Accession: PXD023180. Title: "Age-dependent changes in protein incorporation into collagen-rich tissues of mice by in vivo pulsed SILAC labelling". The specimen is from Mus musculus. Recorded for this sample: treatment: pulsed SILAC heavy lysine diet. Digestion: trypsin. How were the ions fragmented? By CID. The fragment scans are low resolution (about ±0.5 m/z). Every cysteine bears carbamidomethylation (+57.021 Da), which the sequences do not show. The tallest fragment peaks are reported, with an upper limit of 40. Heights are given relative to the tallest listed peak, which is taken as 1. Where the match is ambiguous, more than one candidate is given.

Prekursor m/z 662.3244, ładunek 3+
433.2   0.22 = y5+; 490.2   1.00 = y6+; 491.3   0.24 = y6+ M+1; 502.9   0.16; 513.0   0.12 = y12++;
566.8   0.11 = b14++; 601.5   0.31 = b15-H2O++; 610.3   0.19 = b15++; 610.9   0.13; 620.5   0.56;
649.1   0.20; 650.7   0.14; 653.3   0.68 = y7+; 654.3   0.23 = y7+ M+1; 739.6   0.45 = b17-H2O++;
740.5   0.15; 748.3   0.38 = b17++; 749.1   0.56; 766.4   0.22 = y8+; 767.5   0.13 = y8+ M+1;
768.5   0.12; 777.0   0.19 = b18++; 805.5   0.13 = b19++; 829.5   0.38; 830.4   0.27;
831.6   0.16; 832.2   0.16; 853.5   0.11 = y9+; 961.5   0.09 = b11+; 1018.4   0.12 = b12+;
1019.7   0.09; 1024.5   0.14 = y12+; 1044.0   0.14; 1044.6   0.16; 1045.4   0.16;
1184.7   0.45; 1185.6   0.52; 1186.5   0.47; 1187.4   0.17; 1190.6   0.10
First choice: GASLRAGGGSFGGGSLYGGGGSR
Probability: 90%
Modified residues: none
Formula: C82H129N29O29
Calculated monoisotopic mass: 1983.9511 Da
Precursor error: +0.1 ppm
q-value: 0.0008
Taxon: Mus musculus
Observed mass: 1983.951 Da
Residues the ladder does not order: G1-F11, G20-R23